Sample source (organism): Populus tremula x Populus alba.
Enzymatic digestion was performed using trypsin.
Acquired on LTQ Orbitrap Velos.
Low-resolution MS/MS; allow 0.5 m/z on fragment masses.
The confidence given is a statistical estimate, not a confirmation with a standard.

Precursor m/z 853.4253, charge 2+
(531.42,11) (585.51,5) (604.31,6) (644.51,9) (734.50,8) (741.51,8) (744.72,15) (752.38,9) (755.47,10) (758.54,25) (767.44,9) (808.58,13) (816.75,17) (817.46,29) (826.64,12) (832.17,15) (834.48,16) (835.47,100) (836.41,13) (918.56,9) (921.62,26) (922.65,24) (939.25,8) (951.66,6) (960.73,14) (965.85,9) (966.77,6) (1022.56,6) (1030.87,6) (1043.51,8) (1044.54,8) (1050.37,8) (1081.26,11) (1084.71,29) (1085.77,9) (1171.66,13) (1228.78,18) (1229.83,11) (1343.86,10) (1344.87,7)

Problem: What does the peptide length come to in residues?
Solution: Its length is 16 residues.

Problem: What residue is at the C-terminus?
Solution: Lysine, i.e. K.

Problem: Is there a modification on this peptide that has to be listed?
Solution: Modifications to report: none.

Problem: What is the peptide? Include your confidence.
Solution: AFGSDGSYYNLSALLK [near certain]

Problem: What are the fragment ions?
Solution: 531.42 [y5] | 604.31 [b7-H2O] | 644.51 [y6] | 741.51 [y7-NH3] | 744.72 [y14++] | 758.54 [y7] | 767.44 [b8-H2O] | 921.62 [y8] | 1044.54 [b10-H2O] | 1084.71 [y9] | 1085.77 [y9 13C] | 1171.66 [y10] | 1228.78 [y11] | 1229.83 [y11 13C] | 1343.86 [y12] | 1344.87 [y12 13C]

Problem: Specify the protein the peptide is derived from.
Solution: Uncharacterized protein (D5086_016272, A0ACC4BUA3), residues 3407 to 3422; number of other genes with the same peptide: 1.

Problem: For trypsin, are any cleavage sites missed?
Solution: None.

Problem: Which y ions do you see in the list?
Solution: y5, y6, y7, y8, y9, y10, y11, y12 and y14.